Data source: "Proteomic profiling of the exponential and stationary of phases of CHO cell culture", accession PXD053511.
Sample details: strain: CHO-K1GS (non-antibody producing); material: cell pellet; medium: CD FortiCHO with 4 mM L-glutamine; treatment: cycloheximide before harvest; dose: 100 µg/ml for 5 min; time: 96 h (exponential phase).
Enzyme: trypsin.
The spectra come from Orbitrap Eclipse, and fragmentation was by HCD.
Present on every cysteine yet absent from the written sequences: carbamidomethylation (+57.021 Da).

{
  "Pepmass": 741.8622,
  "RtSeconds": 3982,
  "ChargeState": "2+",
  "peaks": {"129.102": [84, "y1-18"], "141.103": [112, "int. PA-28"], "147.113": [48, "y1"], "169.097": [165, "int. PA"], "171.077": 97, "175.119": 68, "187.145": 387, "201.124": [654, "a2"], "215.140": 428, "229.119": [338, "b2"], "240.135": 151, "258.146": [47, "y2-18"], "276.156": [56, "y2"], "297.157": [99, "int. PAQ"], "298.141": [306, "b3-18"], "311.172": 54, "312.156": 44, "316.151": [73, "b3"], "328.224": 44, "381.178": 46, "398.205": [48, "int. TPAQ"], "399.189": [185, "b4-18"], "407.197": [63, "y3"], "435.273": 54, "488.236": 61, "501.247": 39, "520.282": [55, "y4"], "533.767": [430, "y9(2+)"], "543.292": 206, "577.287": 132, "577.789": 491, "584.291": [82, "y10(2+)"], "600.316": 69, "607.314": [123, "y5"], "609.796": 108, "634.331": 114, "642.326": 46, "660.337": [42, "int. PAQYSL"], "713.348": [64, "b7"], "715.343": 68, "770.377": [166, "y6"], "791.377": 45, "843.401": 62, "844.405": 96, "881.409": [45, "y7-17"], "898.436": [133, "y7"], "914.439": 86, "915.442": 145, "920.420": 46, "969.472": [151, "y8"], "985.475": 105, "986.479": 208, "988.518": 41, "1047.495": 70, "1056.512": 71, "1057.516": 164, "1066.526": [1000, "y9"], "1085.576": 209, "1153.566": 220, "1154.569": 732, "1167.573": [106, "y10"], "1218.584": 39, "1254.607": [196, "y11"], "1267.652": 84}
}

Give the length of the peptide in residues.
13 residues.

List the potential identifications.
DLSTPAQYSLMEK, 99%
Probable co-eluting peptide: TILPAAAQDVYYR, charge 2, m/z 740.90; its peaks: 175.119 -> y1 | 215.140 -> b2 | 328.224 -> b3 | 501.247 -> y3 | 600.316 -> y4 | 715.343 -> y5 | 843.401 -> y6 | 914.439 -> y7 | 985.475 -> y8 | 1056.512 -> y9 | 1153.566 -> y10